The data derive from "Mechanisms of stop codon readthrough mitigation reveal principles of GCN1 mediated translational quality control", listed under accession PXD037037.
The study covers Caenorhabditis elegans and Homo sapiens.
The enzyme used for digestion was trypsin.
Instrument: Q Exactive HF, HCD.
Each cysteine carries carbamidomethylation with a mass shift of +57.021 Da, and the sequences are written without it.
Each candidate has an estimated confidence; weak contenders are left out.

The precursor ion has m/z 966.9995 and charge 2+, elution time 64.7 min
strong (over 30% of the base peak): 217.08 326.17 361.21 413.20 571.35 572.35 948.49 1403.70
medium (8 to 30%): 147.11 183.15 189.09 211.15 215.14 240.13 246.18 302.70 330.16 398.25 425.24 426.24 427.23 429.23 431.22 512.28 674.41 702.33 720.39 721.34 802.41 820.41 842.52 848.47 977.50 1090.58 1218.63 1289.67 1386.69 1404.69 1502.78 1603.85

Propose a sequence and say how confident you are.
SEITVNAQLEQSTEQKK - 99%

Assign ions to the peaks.
147.11 = y1+ | 720.39 = y6+ | 977.50 = y8+ | 1090.58 = y9+ | 1218.63 = y10+ | 1289.67 = y11+ | 1403.70 = y12+ | 1502.78 = y13+ | 1603.85 = y14+ | 802.41 = y14++ | 217.08 = b2+ | 330.16 = b3+ | 431.22 = b4+ | 1386.69 = y12-NH3+ | 413.20 = b4-H2O+ | 512.28 = b5-H2O+ | 189.09 = a2+ | 215.14 = int(IT) | 427.23 = int(NAQL)

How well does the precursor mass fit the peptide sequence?
Taking 966.9973 as the calculated m/z, the error equals +2.3 ppm.

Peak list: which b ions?
b2, b3 and b4.

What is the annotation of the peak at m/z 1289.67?
The m/z 1289.67 peak is y11+, meaning the last 11 residues (AQLEQSTEQKK), charge 1+.

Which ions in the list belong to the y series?
y1, y6, y8, y9, y10, y11, y12, y13 and y14.